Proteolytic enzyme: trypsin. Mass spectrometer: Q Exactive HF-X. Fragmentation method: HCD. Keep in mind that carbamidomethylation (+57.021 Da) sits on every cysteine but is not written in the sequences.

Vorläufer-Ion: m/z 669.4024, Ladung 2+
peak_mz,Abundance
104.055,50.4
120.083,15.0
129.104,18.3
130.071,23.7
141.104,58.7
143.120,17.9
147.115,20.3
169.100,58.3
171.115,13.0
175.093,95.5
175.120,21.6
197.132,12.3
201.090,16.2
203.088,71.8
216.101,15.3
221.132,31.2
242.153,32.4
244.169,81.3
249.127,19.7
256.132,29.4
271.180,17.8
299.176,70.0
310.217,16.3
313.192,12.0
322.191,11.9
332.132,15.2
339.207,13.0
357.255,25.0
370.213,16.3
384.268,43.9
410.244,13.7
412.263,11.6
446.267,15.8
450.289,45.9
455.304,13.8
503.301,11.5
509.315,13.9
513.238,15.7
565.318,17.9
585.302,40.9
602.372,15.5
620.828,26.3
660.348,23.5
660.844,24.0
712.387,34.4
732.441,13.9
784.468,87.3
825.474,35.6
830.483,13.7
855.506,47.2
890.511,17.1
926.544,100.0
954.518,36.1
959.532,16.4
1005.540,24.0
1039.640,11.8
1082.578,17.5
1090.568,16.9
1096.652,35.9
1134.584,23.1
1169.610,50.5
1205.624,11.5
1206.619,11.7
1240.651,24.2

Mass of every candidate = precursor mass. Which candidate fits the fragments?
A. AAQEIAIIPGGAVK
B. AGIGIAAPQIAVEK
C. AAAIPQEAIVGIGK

Candidate B.

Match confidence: 99%
Explained peaks:
129.104: y(1)-H2O
147.115: y(1)
242.153: b(3)
271.180: a(4)
299.176: b(4)
313.192: int QIA
339.207: int PQI
384.268: a(5)
410.244: int APQI
412.263: b(5)
446.267: y(4)
509.315: int PQIAV
784.468: y(7)
855.506: y(8)
926.544: y(9)
1096.652: y(11)
Another precursor seems to contribute: MAEDGTFEVLPK [z=2] - b(2) 203.088, y(2) 244.169, b(3) 332.132, y(3) 357.255, y(6) 732.441, y(8) 890.511, y(9) 1005.540, y(10) 1134.584, y(11) 1205.624